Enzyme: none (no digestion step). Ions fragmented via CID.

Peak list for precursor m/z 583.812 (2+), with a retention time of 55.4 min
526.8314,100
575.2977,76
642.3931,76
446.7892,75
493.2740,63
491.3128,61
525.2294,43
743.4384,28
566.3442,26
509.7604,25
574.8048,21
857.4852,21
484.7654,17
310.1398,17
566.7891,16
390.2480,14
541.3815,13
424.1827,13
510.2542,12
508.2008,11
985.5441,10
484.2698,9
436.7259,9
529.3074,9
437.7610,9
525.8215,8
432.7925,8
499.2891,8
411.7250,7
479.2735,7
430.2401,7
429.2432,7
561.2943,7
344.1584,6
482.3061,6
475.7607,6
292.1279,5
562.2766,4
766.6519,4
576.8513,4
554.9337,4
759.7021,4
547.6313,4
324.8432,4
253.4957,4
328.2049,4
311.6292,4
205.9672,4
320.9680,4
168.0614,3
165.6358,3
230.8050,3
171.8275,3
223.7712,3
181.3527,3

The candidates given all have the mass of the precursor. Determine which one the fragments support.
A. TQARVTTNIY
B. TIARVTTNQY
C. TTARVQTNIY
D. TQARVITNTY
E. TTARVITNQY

The peptide is TTARVITNQY (E).

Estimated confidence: 99%
Peak assignments: y2-H2O 292.1279 | y2 310.1398 | internal TNQ 344.1584 | y3 424.1827 | b8++ 429.2432 | b4 430.2401 | b9-H2O++ 484.2698 | b9-NH3++ 484.7654 | b9++ 493.2740 | y4-NH3 508.2008 | y4 525.2294 | b5 529.3074 | precursor-H2O++ 574.8048 | precursor-NH3++ 575.2977 | b6 642.3931 | b7 743.4384 | b8 857.4852 | b9 985.5441